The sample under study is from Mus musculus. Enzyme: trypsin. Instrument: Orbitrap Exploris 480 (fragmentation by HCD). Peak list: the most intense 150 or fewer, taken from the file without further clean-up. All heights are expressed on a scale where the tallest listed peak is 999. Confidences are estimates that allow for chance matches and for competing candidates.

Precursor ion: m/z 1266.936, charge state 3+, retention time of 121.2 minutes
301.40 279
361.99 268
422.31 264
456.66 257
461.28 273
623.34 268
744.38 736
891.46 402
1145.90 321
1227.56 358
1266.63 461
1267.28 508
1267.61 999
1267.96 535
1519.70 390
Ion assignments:
  461.28 y5
  744.38 y8
  891.46 y9
  1227.56 b10
  1519.70 b25-NH3(2+)
Potential peptides:
- DLNLERDNQEQYTTIQIANMMEEKFPADSGLGK: 60%
- something else: 40%
Neutral mass: 3797.786 Da